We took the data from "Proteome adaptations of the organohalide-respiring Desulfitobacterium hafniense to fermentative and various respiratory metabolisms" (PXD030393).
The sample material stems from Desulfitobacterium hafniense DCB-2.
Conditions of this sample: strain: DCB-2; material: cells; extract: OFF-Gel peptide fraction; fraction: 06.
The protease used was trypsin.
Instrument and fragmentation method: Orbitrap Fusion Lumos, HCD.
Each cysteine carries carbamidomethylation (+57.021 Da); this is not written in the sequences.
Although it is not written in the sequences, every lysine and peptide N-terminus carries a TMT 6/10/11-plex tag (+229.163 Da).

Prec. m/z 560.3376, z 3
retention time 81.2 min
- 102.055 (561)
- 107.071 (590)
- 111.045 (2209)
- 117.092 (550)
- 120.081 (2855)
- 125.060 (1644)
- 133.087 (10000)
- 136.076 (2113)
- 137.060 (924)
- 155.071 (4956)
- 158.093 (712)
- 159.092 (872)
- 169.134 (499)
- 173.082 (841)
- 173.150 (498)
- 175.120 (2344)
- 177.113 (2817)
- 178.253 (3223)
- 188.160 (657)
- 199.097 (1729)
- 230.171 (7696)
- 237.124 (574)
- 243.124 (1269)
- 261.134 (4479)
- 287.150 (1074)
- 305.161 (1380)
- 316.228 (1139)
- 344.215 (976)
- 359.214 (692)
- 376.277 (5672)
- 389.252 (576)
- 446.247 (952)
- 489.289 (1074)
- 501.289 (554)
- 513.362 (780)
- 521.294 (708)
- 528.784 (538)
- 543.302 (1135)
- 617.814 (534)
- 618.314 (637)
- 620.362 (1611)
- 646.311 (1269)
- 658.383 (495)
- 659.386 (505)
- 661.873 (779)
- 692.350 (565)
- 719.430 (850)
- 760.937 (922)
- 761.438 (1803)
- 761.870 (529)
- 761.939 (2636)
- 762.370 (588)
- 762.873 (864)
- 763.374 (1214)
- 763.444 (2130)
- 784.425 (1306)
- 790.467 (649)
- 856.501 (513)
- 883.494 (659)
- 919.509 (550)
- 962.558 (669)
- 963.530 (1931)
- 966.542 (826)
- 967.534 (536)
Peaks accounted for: 102.055 [imm E], 120.081 [imm F], 230.171 [tag ion], 316.228 [y3²⁺], 376.277 [y1], 521.294 [b3], 620.362 [b4], 719.430 [b5], 790.467 [b6], 919.509 [b7]
Sequence: GFSVVAEEVRK - 85%
Mods: only the fixed ones | Formula: C70[13C]8H129N17[15N]2O21 | Calculated mass: 1677.9820 Da | Precursor mass error: +5.4 ppm | Share of listed intensity explained: 23% | Precursor neutral mass: 1677.991 Da | Residues whose order the peaks leave open: G1-S3, V9-R10